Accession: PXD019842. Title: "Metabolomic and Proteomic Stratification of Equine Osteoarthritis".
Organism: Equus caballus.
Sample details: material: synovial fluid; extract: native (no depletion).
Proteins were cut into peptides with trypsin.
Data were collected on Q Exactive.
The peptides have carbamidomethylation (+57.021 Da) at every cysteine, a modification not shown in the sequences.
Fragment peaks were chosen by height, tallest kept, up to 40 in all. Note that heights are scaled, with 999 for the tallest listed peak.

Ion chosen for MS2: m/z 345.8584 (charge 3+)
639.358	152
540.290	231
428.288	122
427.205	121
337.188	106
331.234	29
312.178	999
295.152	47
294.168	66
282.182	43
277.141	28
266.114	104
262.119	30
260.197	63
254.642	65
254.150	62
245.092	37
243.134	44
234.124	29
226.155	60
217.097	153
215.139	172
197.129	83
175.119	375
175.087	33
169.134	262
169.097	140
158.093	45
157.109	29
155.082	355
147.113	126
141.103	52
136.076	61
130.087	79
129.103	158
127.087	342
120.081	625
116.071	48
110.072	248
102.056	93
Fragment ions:
| m/z | ion |
|---|---|
| 175.119 | y1 |
| 312.178 | y2 |
| 427.205 | y3 |
| 540.290 | y4 |
| 639.358 | y5 |
| 243.134 | b2 |
| 157.109 | y1-H2O |
| 158.093 | y1-NH3 |
| 294.168 | y2-H2O |
| 295.152 | y2-NH3 |
| 215.139 | a2 |
| 127.087 | int(GP-CO) |
| 155.082 | int(GP) |
| 169.134 | int(PV-CO) |
| 197.129 | int(PV) |
| 254.150 | int(GPV) |
| 102.056 | Imm-E |
| 110.072 | Imm-H |
Candidates:
1. LEGPVLDHR: 0.99
Theoretical neutral mass: 1034.5509 Da
Intensity explained: 63%
Cleavages seen: 6 of 8
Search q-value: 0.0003
From protein: Complement component C8 beta chain (C8B, A0A3Q2LBD1)
Residues: 186-194